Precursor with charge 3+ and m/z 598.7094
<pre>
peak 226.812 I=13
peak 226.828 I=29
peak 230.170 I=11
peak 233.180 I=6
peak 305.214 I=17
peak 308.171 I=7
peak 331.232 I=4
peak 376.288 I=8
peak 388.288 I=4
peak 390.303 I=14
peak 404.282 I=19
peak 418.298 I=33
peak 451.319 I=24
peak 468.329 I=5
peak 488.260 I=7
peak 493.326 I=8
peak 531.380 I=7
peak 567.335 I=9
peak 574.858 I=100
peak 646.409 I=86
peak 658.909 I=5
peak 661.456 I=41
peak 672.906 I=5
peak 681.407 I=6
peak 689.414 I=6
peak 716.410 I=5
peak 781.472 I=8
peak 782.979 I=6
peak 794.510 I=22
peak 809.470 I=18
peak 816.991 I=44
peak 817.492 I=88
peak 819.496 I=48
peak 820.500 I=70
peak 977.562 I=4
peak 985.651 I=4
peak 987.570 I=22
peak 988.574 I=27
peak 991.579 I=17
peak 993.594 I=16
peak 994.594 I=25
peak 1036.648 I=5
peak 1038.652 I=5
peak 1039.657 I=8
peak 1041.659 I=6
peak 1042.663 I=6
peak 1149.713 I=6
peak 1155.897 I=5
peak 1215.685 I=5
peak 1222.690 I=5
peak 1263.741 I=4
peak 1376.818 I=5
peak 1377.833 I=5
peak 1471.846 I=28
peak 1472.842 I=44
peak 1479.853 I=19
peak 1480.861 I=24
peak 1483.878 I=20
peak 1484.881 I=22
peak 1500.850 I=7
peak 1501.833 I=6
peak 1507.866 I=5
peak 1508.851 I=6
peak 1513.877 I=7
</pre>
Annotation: 574.858 -> y7++ | 646.409 -> b3 | 661.456 -> y3 | 418.298 -> b1 | 451.319 -> y1 | 809.470 -> b4 | 305.214 -> intact tag | 390.303 -> a1 | 567.335 -> b7++ | 493.326 -> y6++ | 781.472 -> a4 | 531.380 -> b2 | 488.260 -> internal YPAR | 1377.833 -> y9 13C | 1376.818 -> y9 | 331.232 -> y3++ | 977.562 -> b6 | 985.651 -> y6 | 1263.741 -> y8
Assignment: (tmtpro)-ILDYPARPLK(tmtpro)
Assignment confidence: very strong, 99%
PTMs: a TMTpro tag on the N-terminus and a TMTpro tag on K10 | Chemical formula: C72[13C]14H142N16[15N]4O20 | Mass error: +0.2 ppm | Intensity explained: 35% | Bond coverage: 7 of 9 | Precursor neutral mass: 1793.106 Da

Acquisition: For digestion, trypsin was used. Recorded on Orbitrap Fusion Lumos.